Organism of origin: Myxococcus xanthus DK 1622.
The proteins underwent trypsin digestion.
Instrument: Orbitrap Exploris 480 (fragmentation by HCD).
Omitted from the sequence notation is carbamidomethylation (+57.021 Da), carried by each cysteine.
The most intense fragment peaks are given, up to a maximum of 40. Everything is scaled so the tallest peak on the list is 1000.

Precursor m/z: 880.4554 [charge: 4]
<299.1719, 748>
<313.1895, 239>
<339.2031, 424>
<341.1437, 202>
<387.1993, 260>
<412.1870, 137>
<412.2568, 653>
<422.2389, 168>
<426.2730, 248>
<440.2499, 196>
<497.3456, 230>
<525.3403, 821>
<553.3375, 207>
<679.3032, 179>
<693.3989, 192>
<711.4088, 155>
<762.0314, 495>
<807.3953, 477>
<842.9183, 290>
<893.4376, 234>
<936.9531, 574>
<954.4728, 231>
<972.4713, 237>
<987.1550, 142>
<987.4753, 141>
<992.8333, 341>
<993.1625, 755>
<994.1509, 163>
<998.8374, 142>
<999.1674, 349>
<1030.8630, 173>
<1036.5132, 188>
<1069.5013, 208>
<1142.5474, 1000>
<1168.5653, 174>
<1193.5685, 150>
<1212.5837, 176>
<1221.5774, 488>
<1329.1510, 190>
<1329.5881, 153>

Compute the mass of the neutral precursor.
M = (m/z − 1.00728) × 4 = 3517.792 Da.

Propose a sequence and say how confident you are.
VAQLLPLQTLGTPDQASTAGSTSLVDFKYEPDR 99%

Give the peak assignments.
299.17 is b_3, 313.19 is AQL internal, 339.20 is PLQ internal, 341.14 is PDQ internal, 387.20 is y_3, 412.19 is PDQA internal, 412.26 is b_4, 426.27 is AQLL internal, 440.25 is PLQT internal, 497.35 is a_5, 525.34 is b_5, 553.34 is PLQTL internal, 679.30 is y_5, 762.03 is y_21+++, 807.40 is y_6, 842.92 is y_15++, 893.44 is y_16++, 936.95 is y_17++, 954.47 is y_7, 972.47 is y_18++, 998.84 is y_28+++, 999.17 is y_28+++ isotope, 1069.50 is y_8, 1142.55 is y_21++, 1168.57 is y_9, 1212.58 is y_23-H2O++, 1221.58 is y_23++